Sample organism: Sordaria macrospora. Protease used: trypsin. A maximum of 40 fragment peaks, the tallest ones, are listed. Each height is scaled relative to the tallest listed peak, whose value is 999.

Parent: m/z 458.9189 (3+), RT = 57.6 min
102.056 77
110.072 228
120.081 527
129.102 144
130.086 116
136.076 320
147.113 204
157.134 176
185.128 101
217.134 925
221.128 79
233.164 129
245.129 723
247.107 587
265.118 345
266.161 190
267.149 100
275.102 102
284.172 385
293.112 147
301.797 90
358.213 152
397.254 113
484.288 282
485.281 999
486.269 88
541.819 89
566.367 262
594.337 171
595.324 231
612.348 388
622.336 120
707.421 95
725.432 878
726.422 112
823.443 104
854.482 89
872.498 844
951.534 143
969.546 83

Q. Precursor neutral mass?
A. From (m/z − 1.00728) × 3 we get 1373.735 Da.

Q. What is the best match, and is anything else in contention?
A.
1. EYLPFIQSLHK (0.99)

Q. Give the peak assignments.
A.
m/z 102.056: a1
m/z 110.072: Imm-H
m/z 120.081: Imm-F
m/z 129.102: y1-H2O
m/z 130.086: y1-NH3
m/z 136.076: Imm-Y
m/z 147.113: y1
m/z 217.134: int PF-CO
m/z 245.129: int PF
m/z 265.118: a2
m/z 266.161: y2-H2O
m/z 267.149: y2-NH3
m/z 275.102: b2-H2O
m/z 284.172: y2
m/z 293.112: b2
m/z 358.213: int LPF
m/z 397.254: y3
m/z 484.288: y4
m/z 485.281: y8²⁺
m/z 486.269: int PFIQ
m/z 541.819: y9²⁺
m/z 594.337: y5-H2O
m/z 595.324: y5-NH3
m/z 612.348: y5
m/z 707.421: y6-H2O
m/z 725.432: y6
m/z 854.482: y7-H2O
m/z 872.498: y7
m/z 951.534: y8-H2O
m/z 969.546: y8

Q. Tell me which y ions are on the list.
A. y1, y2, y3, y4, y5, y6, y7, y8 and y9.

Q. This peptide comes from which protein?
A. Elongator complex protein 1 (SMACR_06237, A0A8S8ZUJ7), residues 905 to 915.